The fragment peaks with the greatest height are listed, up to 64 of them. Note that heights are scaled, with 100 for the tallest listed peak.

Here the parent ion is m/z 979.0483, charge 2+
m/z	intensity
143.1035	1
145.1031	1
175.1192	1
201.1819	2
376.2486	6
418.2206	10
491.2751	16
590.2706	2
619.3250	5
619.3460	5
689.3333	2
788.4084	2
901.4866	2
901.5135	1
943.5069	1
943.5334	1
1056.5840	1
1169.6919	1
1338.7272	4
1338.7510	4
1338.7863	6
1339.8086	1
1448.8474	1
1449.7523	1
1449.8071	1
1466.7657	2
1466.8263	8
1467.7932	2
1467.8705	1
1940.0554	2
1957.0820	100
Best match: (+304.21)-ADQPLNILVVGDWGR - 99%
Formula: C81[13C]7H141N24[15N]O25
Bond coverage: 10 of 14
Observed mass: 1956.082 Da
Order not fixed by the main ion series: P4-N6, G11-D12, W13-G14
Fragment ions: 175.1192 is y(1); 376.2486 is b(1); 418.2206 is y(3); 491.2751 is b(2); 590.2706 is y(5); 619.3250 is b(3); 689.3333 is y(6); 788.4084 is y(7); 901.4866 is y(8); 943.5069 is b(6); 1056.5840 is b(7); 1169.6919 is b(8); 1338.7510 is y(12); 1449.8071 is y(13)-NH3; 1466.8263 is y(13); 1957.0820 is precursor

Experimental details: The sample derives from Arachis hypogaea. Experimental condition: run type: fraction series; material: shell; extract: high-pH reversed-phase peptide fraction; itraq channels: mixed treatment conditions. The peptides come from proteins digested with trypsin. Note that the instrument was TripleTOF 5600.